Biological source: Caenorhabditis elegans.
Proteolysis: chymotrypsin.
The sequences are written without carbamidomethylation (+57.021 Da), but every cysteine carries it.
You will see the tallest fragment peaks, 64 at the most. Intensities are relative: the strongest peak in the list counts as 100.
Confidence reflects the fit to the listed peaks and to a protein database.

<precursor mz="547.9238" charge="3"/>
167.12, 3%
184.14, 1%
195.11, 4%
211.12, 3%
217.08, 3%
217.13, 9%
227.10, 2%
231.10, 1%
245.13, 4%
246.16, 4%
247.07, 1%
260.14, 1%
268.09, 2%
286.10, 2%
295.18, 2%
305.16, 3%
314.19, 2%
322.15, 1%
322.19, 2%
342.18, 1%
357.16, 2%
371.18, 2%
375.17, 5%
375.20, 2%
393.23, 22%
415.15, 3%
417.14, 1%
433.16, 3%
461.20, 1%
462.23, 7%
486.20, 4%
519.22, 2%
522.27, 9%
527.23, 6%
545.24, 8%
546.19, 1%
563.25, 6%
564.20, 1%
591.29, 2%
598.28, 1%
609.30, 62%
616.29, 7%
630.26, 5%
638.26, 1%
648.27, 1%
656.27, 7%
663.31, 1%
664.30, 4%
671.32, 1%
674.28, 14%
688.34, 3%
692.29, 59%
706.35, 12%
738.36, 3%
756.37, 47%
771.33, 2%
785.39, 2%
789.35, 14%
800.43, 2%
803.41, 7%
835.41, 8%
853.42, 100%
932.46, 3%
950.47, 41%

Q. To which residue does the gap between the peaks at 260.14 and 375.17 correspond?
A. The spacing of 115.03 matches aspartate (D), whose residue mass is 115.03.

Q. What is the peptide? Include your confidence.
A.
1. KMDSTEPPFSEARF - near certain, 99%

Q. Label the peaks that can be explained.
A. y_2 at 322.19, y_3 at 393.23, y_4 at 522.27, y_5 at 609.30, y_6 at 756.37, y_7 at 853.42, y_8 at 950.47, b_2 at 260.14, b_3 at 375.17, b_5 at 563.25, b_6 at 692.29, b_7 at 789.35, y_2-NH3 at 305.16, y_5-H2O at 591.29, y_6-H2O at 738.36, y_7-H2O at 835.41, y_8-H2O at 932.46, b_3-H2O at 357.16, b_5-H2O at 545.24, b_6-H2O at 674.28, b_7-H2O at 771.33, a_6 at 664.30, int PP-CO at 167.12, int PP at 195.11, int SE at 217.08, int PF-CO at 217.13, int EP at 227.10, int TE at 231.10, int PF at 245.13, int MD at 247.07, int PPF at 342.18, int DSTE at 433.16, int PFSE at 461.20, int PFSEAR at 688.34